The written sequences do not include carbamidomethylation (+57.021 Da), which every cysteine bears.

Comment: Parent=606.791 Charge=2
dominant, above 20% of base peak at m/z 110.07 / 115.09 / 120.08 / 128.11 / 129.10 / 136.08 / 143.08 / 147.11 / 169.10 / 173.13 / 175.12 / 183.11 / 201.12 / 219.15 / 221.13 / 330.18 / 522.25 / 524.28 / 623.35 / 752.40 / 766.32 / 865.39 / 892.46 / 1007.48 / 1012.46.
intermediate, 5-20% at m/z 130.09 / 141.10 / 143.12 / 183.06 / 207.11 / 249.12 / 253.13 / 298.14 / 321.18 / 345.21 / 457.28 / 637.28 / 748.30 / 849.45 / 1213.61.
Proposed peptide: VTFVEDSNSSK (very high)
Elemental formula: C51H81N13O21
Calculated mass: 1211.5670 Da
Backbone bonds with an ion: 7 of 10
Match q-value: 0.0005
Residues the ladder does not order: V1-T2, S7-N8
Assigned peaks:
| m/z | ion |
|---|---|
| 147.11 | y1 +K |
| 321.18 | y3 +SS |
| 522.25 | y5 +SN |
| 637.28 | y6 +D |
| 766.32 | y7 +E |
| 865.39 | y8 +V |
| 1012.46 | y9 +F |
| 201.12 | b2 +VT |
| 129.10 | y1-H2O |
| 130.09 | y1-NH3 |
| 748.30 | y7-H2O |
| 183.11 | b2-H2O |
| 330.18 | b3-H2O |
| 173.13 | a2 |
| 221.13 | int. TF-CO |
| 249.12 | int. TF |
| 120.08 | immonium F |

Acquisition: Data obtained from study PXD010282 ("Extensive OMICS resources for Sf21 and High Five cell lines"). Species listed for the study: Spodoptera frugiperda and Trichoplusia ni. Experimental condition: strain: Sf21; material: cells; extract: tryptic peptides, high pH reversed-phase prefractionated; method: MaxQuant Andromeda peak list, HCD FTMS. Digestion enzyme: trypsin. These are deconvoluted peaks, so an ion of higher charge, the precursor included, can appear at its 1+ m/z.